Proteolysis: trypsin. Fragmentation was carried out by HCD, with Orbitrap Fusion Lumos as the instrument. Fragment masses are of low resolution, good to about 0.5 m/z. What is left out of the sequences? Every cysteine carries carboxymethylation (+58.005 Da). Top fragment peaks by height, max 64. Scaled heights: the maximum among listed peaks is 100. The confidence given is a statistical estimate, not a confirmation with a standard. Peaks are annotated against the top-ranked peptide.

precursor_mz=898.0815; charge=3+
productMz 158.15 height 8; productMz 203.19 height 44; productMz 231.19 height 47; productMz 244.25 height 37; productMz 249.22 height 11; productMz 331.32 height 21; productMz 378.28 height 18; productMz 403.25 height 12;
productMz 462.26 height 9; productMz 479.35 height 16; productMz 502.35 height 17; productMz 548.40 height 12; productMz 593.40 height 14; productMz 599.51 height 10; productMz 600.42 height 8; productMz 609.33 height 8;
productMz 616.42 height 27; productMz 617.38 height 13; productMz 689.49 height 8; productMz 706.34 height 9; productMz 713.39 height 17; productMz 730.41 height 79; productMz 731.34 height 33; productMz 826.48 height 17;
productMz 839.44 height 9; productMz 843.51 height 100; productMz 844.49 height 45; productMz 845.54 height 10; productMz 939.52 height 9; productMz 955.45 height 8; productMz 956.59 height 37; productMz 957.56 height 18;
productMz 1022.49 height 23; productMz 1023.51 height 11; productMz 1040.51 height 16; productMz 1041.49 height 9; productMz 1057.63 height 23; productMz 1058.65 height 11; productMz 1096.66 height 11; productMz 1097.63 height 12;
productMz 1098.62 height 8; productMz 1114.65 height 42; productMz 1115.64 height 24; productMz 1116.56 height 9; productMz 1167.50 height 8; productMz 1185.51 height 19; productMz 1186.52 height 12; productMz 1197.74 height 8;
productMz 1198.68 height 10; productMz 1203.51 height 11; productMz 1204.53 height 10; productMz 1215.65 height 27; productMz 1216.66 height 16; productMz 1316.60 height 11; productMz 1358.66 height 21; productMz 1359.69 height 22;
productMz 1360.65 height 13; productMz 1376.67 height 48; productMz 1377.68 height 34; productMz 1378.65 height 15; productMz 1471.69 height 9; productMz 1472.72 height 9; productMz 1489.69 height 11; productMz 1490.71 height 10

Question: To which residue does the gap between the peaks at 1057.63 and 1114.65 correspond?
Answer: Measured gap 57.02 versus residue mass 57.02: a match to glycine (G).

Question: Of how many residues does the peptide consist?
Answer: It has 26 residues.

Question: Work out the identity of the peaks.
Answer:
203.19  a2
231.19  b2
244.25  y2
331.32  y3
378.28  b3
479.35  b4
502.35  y5
548.40  b5-H2O
616.42  y6
617.38  y6 isotope
706.34  b7-H2O
713.39  y7-NH3
730.41  y7
731.34  y7 isotope
826.48  y8-NH3
839.44  b8
843.51  y8
844.49  y8 isotope
939.52  y9-NH3
956.59  y9
957.56  y9 isotope
1022.49  b11-H2O
1023.51  b11-H2O isotope
1040.51  b11
1041.49  b11 isotope
1057.63  y10
1058.65  y10 isotope
1097.63  y11-NH3
1098.62  y11-NH3 isotope
1114.65  y11
1115.64  y11 isotope
1185.51  b12-H2O
1186.52  b12-H2O isotope
1197.74  y12-H2O
1198.68  y12-NH3
1203.51  b12
1204.53  b12 isotope
1215.65  y12
1216.66  y12 isotope
1316.60  b13
1358.66  y13-H2O
1359.69  y13-NH3
1360.65  y13-NH3 isotope
1376.67  y13
1377.68  y13 isotope
1489.69  y14
1490.71  y14 isotope

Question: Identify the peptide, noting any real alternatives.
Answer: MVFTSSADGGSYICTGTLLNNGNSPK [99%]

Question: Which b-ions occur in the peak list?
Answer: b2, b3, b4, b8, b11, b12 and b13.

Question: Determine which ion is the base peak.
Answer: Ion: y8. m/z: 843.51. Corresponds to the last 8 residues (LNNGNSPK), charge 1+.

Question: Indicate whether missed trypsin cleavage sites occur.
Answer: Missed cleavages: none.